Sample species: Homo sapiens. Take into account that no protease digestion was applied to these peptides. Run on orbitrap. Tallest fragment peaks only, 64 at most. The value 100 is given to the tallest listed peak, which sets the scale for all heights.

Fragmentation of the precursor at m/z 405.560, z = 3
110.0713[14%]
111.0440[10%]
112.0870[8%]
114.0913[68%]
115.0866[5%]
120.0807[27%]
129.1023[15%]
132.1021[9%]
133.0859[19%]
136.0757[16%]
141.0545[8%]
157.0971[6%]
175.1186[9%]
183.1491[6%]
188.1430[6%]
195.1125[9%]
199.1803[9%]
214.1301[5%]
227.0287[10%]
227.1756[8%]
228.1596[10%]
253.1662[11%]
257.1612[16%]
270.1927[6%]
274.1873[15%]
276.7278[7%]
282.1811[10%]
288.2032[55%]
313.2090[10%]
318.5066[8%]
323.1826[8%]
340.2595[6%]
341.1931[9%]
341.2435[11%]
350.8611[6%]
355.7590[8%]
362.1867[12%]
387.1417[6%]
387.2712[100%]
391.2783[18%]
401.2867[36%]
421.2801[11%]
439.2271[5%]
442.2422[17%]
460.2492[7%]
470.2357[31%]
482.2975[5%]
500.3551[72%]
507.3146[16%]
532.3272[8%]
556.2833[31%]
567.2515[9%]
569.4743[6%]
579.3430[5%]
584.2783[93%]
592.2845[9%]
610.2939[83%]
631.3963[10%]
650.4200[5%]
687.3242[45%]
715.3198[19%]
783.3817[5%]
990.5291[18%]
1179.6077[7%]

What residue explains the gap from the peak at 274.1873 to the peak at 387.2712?
Spacing 113.0839 -> leucine or isoleucine (L/I), residue mass 113.0841.

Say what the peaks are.
274.1873 -> y2, 387.2712 -> y3, 500.3551 -> y4, 631.3963 -> y5, 341.1931 -> b3, 470.2357 -> b4, 584.2783 -> b5, 715.3198 -> b6, 257.1612 -> y2-NH3, 323.1826 -> b3-H2O, 567.2515 -> b5-NH3, 442.2422 -> a4, 556.2833 -> a5, 687.3242 -> a6, 112.0870 -> Imm-R-NH3

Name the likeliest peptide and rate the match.
1. RPSENMLIRV (0.99)

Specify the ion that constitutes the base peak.
m/z 387.2712 corresponds to y3, i.e. the last 3 residues (IRV), charge 1+.

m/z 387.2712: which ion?
Assignment for m/z 387.2712: y3, i.e. the last 3 residues (IRV), charge 1+.

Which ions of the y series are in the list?
y2, y3, y4 and y5.